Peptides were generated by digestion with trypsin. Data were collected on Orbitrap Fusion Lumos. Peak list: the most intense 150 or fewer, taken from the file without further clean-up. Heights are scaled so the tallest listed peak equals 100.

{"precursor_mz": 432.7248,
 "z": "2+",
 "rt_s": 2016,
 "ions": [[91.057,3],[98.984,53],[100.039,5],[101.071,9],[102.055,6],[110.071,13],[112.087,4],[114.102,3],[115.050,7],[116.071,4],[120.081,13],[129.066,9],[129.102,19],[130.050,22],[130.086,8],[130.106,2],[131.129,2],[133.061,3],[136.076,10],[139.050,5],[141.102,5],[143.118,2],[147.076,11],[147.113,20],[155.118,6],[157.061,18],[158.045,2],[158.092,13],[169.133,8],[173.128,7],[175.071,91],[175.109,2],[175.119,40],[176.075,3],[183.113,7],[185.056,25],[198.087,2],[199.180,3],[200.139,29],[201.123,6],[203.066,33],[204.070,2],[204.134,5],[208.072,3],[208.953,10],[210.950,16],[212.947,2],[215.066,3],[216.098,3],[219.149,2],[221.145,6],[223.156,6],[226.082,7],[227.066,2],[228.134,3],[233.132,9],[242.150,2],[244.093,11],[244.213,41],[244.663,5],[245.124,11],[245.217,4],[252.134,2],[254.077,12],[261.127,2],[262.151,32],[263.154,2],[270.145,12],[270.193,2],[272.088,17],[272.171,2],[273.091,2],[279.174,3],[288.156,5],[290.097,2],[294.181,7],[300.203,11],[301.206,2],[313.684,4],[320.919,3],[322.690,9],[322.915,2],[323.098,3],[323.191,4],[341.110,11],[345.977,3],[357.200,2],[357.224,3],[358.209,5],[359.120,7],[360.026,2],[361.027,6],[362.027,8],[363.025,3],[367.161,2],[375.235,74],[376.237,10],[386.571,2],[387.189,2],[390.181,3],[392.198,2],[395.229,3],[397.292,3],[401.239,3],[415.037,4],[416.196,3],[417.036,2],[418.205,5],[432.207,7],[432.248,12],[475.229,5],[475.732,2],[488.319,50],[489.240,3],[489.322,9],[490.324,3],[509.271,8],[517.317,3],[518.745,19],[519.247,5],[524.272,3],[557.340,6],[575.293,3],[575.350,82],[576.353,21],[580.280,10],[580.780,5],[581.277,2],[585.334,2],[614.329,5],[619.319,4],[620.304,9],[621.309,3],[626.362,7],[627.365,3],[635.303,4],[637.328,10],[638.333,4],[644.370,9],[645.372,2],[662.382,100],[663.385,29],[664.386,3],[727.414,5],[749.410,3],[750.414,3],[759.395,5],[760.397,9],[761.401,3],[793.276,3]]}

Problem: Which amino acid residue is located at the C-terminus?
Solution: Arginine, i.e. R.

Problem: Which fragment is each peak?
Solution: 175.119 y1 +R, 262.151 y2 +S, 375.235 y3 +I, 488.319 y4 +L, 244.663 y4^2, 575.350 y5 +S, 662.382 y6 +S, 749.410 y7 +S, 203.066 b2 +DS, 290.097 b3 +S, 158.092 y1-17, 245.124 y2-17, 357.224 y3-18, 358.209 y3-17, 557.340 y5-18, 279.174 y5-18^2, 644.370 y6-18, 322.690 y6-18^2, 185.056 b2-18, 272.088 b3-18, 359.120 b4-18, 175.071 a2, 173.128 int. SL-28, 183.113 int. SL-18, 201.123 int. SL, 270.145 int. SSL-18, 288.156 int. SSL, 401.239 int. SSLI, 112.087 imm(R-17), 176.075 a2 isotope, 204.070 b2 isotope, 263.154 y2 isotope, 273.091 b3-18 isotope, 323.191 y6-18^2 isotope, 376.237 y3 isotope, 489.322 y4 isotope, 490.324 y4 2nd isotope, 576.353 y5 isotope, 645.372 y6-18 isotope, 663.385 y6 isotope, 664.386 y6 2nd isotope

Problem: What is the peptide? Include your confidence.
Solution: DSSSLISR
Match confidence: 99%

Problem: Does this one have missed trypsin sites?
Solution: None were missed.